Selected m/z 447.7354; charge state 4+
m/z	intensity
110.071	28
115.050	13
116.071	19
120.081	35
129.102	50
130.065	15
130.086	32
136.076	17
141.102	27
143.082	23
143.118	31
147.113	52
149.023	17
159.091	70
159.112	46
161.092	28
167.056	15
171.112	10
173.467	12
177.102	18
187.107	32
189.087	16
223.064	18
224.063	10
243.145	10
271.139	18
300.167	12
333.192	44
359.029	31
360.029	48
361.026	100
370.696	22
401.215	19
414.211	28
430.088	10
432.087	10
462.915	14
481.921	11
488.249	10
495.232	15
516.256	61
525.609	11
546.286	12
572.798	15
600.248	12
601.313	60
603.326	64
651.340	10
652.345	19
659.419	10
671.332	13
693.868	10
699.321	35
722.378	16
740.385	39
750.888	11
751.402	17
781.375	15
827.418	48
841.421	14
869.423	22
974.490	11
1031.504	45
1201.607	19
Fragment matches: y1 147.11, y2 333.19, y5 603.33, y6 740.39, y6(2+) 370.70, y7 827.42, y7(2+) 414.21, y8 974.49, y9 1031.50, y9(2+) 516.26, y10(2+) 572.80, y11 1201.61, y11(2+) 601.31, y12(2+) 722.38, y12(3+) 481.92, y13(2+) 750.89, b2 187.11, y1-18 129.10, y1-17 130.09, a2 159.11, int. GI-28 143.12, int. ST-28 161.09, int. GI 171.11, int. ST 189.09, int. GNV 271.14, int. GK(gg) 300.17, int. TGK(gg) 401.22, int. STGK(gg) 488.25, imm H 110.07, imm F 120.08, imm W 159.09
Best match: VSTGK(gg)GIGFSHGNVWK, probability 99%
Theoretical neutral mass: 1786.9115 Da; Mass error: +0.6 ppm; Bonds covered: 12 of 15; Protein match: Cytochrome P450 2C40 (Cyp2c40, P56657); Residues: 106-121; Precursor neutral mass: 1786.912 Da

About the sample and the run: The specimen is from Mus musculus. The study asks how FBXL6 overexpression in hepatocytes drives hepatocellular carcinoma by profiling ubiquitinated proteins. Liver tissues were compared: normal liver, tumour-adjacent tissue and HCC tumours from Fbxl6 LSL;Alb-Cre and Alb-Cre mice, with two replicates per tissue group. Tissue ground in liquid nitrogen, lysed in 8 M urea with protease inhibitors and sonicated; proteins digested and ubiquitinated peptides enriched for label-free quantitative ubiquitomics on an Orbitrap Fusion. Proteins were subjected to digestion with trypsin. Acquisition: HCD on Orbitrap Fusion.